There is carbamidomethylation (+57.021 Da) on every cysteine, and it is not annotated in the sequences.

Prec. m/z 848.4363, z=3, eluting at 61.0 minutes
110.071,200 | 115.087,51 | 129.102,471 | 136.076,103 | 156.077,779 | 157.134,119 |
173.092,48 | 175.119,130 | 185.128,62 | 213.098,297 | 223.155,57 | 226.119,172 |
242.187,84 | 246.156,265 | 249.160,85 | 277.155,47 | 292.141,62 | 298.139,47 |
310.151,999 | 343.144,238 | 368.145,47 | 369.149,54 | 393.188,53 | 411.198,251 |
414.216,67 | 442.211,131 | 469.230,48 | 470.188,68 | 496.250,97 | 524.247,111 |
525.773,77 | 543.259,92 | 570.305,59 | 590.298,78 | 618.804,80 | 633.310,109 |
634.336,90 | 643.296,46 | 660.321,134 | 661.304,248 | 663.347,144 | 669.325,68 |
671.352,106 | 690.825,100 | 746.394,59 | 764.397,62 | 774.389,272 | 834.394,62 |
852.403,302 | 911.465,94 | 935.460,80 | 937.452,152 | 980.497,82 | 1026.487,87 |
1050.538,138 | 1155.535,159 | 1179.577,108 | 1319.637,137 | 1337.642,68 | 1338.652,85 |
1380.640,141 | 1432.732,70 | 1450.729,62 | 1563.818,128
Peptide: ALSDHHIYLEGTLLKPNMVTPGH (fairly high, 90%)
Modifications: none; Chemical formula: C114H179N31O33S; Organism: Homo sapiens; Precursor neutral mass: 2542.287 Da
Peak annotations:
| m/z | ion |
|---|---|
| 156.08 | y1 +H |
| 213.10 | y2 +G |
| 310.15 | y3 +P |
| 411.20 | y4 +T |
| 852.40 | y8 |
| 980.50 | y9 +K |
| 185.13 | b2 +AL |
| 524.25 | b5 +SDH |
| 661.30 | b6 +H |
| 774.39 | b7 +I |
| 937.45 | b8 +Y |
| 469.23 | b8++ |
| 1050.54 | b9 +L |
| 525.77 | b9++ |
| 1179.58 | b10 +E |
| 590.30 | b10++ |
| 618.80 | b11++ +G |
| 1337.64 | b12 +T |
| 669.33 | b12++ |
| 1450.73 | b13 +L |
| 1563.82 | b14 +L |
| 292.14 | y3-H2O |
| 393.19 | y4-H2O |
| 834.39 | y8-H2O |
| 643.30 | b6-H2O |
| 1319.64 | b12-H2O |
| 660.32 | b12-H2O++ |
| 1432.73 | b13-H2O |
| 157.13 | a2 |
| 496.25 | a5 |
| 633.31 | a6 |
| 746.39 | a7 |
| 242.19 | internal-LK |
| 249.16 | internal-IY-CO |
| 277.16 | internal-IY |
| 343.14 | internal-PNM |
| 414.22 | internal-HIY |
| 442.21 | internal-PNMV |
| 543.26 | internal-PNMVT |
| 110.07 | imm. H |
| 136.08 | imm. Y |
| 1338.65 | b12 isotope |

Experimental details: The sample under study is from Homo sapiens. Conditions of this sample: clinical group: histologically normal; time: adult; material: frontal cortex; extract: basic reversed-phase peptide fractionation; method: basic reversed-phase fractionation, LTQ Orbitrap Elite; fraction: 20. Fragmentation by HCD.